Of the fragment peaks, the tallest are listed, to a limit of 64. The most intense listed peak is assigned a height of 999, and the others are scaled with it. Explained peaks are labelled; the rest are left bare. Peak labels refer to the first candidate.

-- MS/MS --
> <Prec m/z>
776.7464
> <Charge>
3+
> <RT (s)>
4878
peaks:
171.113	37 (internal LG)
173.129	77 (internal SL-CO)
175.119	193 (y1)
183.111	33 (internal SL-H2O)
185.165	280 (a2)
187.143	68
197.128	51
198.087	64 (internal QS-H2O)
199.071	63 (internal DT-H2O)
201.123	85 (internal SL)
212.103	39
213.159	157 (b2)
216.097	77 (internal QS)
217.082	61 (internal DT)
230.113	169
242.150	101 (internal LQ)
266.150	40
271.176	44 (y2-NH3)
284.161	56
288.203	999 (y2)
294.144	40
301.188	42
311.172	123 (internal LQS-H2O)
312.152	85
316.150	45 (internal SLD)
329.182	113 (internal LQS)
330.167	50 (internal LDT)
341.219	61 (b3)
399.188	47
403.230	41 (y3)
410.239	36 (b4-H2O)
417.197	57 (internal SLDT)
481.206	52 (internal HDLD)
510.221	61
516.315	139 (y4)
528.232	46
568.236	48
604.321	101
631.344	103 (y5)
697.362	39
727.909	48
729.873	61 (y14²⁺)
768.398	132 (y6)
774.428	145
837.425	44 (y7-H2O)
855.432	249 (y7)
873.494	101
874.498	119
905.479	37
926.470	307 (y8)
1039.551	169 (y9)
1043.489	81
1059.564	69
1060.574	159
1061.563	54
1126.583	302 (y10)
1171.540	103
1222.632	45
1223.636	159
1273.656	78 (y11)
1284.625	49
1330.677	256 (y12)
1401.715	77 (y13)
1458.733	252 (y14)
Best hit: VLQSLDTLGAGFSLASHDLDIR
Match confidence: almost certain, 99%
PTMs: none
Formula: C102H166N28O34
Monoisotopic mass: 2327.2121 Da
Precursor error: +2.3 ppm
Cleavages seen: 16 of 21
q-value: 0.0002
Residues whose order the peaks leave open: V1-L2, S4-L8

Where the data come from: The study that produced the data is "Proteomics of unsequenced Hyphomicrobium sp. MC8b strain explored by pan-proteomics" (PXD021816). Sampled organism(s): Hyphomicrobium sp. MC8b. Sample details: strain: MC8b; material: cells; medium: mineral minimal medium; time: exponential phase; genome: PRJEB40967. Digestion enzyme: trypsin. Instrument: Q Exactive HF.